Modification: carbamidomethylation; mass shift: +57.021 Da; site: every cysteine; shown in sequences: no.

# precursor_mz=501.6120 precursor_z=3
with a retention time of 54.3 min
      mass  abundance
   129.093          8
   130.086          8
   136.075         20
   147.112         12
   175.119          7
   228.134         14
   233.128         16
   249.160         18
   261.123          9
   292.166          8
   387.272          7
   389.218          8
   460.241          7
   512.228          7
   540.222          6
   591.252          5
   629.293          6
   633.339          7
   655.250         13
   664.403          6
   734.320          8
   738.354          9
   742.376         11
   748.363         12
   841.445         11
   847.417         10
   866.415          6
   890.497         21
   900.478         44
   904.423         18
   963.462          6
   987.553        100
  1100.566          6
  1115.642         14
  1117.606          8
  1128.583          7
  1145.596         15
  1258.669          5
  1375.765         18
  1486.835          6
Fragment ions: 130.086 y1-17, 136.075 imm Y, 147.112 y1, 249.160 a2, 460.241 y4, 900.478 y8
Possible peptides:
1) YIINVPQSKPTDK 90%
Modified residues: none
Theoretical neutral mass: 1501.8140 Da
Intensity explained: 20%
From protein: Uncharacterized protein (g.10496, A0A1B6FNT3)
Protein positions: 360-372
Stretches of unproven order: Y1-V5, P6-K9, P10-D12
Likely interfering peptide: KPYKPPESAFLVK (3+), giving 389.218 b3, 664.403 y6, 890.497 y8, 987.553 y9, 1115.642 y10, 1145.596 b10, 1375.765 y12

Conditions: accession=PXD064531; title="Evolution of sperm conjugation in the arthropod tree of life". Sample details: organism: Cuerna striata; material: spermatostyles (pooled from several males); extract: SDS-PAGE gel slice, in-gel tryptic digest; fraction: gel slice 2. Proteins were digested with trypsin. The mass spectrometer was Orbitrap Fusion Lumos.